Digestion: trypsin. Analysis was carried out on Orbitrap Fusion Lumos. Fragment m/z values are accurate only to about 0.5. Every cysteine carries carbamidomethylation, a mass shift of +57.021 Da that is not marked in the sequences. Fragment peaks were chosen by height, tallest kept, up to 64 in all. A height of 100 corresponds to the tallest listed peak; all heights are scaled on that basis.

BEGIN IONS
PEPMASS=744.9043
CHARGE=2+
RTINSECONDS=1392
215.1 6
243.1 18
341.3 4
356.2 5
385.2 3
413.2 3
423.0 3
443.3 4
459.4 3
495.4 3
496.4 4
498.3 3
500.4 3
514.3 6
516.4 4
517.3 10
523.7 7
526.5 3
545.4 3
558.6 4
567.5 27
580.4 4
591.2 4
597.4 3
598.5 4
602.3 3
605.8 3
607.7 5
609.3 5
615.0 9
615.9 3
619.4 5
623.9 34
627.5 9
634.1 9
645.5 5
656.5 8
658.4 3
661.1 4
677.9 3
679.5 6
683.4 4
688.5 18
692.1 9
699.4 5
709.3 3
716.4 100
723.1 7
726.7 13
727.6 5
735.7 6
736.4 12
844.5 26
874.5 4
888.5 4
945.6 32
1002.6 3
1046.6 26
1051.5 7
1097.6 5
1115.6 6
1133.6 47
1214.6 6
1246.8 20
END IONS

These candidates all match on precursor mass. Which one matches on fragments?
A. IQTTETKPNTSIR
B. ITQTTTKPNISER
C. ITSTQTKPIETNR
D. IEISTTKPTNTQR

D, that is, IEISTTKPTNTQR. Matched b and y ion counts: 3 for A, 4 for B, 2 for C and 16 for D.

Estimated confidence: firm, 99%
Labelled peaks: a2 at 215.1, b2 at 243.1, b3 at 356.2, b4 at 443.3, a5 at 516.4, b5-H2O at 526.5, y10++ at 567.5, y5-NH3 at 602.3, y11-H2O++ at 615.0, y5 at 619.4, y11++ at 623.9, b6 at 645.5, y12++ at 688.5, y6-NH3 at 699.4, y6 at 716.4, y7 at 844.5, y8 at 945.6, y9 at 1046.6, y10-H2O at 1115.6, y10 at 1133.6, y11 at 1246.8